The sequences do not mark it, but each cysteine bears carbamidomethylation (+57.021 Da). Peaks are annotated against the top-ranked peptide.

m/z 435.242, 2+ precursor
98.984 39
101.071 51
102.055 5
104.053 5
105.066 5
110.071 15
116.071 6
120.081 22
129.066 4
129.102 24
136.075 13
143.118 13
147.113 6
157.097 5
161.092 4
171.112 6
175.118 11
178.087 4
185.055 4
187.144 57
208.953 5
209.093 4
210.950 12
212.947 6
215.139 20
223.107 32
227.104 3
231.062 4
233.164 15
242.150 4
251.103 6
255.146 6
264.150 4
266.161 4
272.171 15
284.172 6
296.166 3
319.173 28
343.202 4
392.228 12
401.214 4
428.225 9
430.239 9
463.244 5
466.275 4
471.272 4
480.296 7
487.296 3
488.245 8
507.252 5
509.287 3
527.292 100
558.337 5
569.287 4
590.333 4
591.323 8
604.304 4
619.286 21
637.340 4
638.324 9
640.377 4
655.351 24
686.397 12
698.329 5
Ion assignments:
y1+ 175.118
y2+ 272.171
y4+ 430.239
y5++ 264.150
y6+ 655.351
b2+ 215.139
y2-NH3+ 255.146
y5-H2O+ 509.287
y6-H2O+ 637.340
y6-NH3+ 638.324
y6-H2O++ 319.173
a2+ 187.144
immonium Q 101.071
Match: TLQPSAPR 0.99
Modifications: none; Formula: C37H64N12O12; Theoretical neutral mass: 868.4767 Da; Bond coverage: 5 of 7; Precursor neutral mass: 868.469 Da

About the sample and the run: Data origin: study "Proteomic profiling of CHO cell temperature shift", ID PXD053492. organism=Cricetulus griseus. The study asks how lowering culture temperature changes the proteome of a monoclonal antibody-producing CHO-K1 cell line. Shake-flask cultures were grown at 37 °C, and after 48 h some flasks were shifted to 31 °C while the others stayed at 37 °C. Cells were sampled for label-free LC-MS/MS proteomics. Recorded for this sample: strain: CHO-K1 (monoclonal antibody producing); material: cells; medium: SFM-II; treatment: temperature shift to 31 °C. Peptides were generated by digestion with trypsin. Data were collected with HCD fragmentation on Orbitrap Eclipse.